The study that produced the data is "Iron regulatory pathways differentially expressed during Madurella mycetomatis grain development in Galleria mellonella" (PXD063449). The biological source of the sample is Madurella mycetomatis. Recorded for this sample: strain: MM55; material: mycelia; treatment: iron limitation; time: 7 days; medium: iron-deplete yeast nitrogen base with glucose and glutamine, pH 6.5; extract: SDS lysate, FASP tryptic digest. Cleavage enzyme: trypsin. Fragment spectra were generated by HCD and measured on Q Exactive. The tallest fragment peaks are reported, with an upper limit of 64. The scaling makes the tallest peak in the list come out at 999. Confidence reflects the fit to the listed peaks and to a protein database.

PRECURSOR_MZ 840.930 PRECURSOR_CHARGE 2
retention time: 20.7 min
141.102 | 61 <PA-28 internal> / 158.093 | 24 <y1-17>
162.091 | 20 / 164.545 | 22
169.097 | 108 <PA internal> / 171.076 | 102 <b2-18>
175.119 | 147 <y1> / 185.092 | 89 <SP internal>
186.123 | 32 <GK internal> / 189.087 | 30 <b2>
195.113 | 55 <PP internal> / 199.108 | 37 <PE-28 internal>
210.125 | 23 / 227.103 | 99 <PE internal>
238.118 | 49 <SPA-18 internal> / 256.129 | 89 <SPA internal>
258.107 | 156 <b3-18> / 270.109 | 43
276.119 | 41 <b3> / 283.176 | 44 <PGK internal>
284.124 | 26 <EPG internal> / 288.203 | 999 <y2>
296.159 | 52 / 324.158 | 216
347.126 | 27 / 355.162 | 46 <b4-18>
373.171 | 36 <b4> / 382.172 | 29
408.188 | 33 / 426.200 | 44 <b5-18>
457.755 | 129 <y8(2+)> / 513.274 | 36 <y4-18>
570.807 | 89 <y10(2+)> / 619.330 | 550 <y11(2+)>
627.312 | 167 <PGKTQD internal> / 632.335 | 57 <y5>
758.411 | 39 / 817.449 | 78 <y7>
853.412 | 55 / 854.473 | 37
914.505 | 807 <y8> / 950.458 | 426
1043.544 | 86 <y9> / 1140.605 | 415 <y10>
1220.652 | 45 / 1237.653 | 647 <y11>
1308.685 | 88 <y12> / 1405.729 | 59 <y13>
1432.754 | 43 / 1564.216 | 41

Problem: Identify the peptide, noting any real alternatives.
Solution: {"STSPAPPEPGKTQDIR": "99%"}

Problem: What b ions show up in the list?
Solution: b2, b3 and b4.